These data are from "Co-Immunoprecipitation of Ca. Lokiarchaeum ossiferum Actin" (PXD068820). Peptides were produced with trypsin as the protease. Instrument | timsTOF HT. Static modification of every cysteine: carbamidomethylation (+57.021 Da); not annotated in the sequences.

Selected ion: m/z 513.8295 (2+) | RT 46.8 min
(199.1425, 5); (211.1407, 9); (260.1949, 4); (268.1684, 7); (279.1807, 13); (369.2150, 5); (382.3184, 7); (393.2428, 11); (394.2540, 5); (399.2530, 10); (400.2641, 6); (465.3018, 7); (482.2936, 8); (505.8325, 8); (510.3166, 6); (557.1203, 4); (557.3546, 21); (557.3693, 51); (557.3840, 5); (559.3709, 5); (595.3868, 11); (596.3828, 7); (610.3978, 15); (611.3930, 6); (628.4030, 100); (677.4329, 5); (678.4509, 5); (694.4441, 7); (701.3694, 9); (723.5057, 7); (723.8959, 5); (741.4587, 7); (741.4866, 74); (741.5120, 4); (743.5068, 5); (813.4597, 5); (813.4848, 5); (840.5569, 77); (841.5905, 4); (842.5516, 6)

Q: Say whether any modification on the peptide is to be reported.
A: No modifications to list.

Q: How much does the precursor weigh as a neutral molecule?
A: 1025.644 Da, found by subtracting 1.00728 from the m/z and multiplying the difference by 2.

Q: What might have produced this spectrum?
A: SVVLAPISLK, probability 99%

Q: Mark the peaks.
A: 199.1425 [int. VV] | 260.1949 [y2] | 268.1684 [b3-18] | 369.2150 [int. APIS] | 399.2530 [b4] | 557.3693 [y5] | 610.3978 [y6-18] | 628.4030 [y6] | 741.4866 [y7] | 840.5569 [y8]